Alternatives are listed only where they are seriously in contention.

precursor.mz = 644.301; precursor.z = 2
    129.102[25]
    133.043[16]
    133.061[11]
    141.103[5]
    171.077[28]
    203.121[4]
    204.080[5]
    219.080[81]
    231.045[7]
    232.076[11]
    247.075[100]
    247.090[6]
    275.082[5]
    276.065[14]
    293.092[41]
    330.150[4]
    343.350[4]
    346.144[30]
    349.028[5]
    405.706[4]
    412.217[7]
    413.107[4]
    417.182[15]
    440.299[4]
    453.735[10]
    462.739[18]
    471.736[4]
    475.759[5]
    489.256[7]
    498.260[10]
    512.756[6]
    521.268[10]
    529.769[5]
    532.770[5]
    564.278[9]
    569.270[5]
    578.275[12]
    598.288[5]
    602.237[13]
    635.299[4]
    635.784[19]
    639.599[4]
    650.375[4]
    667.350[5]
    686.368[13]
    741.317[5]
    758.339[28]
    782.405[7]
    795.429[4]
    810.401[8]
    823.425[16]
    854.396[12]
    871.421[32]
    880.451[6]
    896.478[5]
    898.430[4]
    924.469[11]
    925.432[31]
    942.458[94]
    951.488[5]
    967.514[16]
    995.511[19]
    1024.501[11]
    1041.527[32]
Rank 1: DMVAIRHTAC[+57.0215]N (prob. 99%)
Theoretical neutral mass: 1286.5860 Da | Bond coverage: 9 of 10 | Observed mass: 1286.587 Da | Cleavage: one end was not made by the enzyme | Residues the ladder does not order: D1-M2
Assigned peaks:
133.06,y1
293.09,y2
602.24,y5
758.34,y6
871.42,y7
942.46,y8
471.74,y8^2+
1041.53,y9
521.27,y9^2+
247.08,b2
346.14,b3
417.18,b4
686.37,b6
823.43,b7
412.22,b7^2+
924.47,b8
462.74,b8^2+
995.51,b9
498.26,b9^2+
578.28,b10^2+
275.08,y2-18
276.07,y2-17
741.32,y6-17
854.40,y7-17
925.43,y8-17
1024.50,y9-17
512.76,y9-17^2+
453.74,b8-18^2+
489.26,b9-18^2+
569.27,b10-18^2+
219.08,a2
795.43,a7
896.48,a8
967.51,a9
635.30,parent-18^2+
635.78,parent-17^2+
204.08,internal AC[+57.0215]-28
232.08,internal AC[+57.0215]
440.30,internal VAIR
133.04,imm(C(cam))

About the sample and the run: Proteolysis was carried out with Asp-N. Fragmentation was carried out by HCD, with Orbitrap Exploris 480 as the instrument.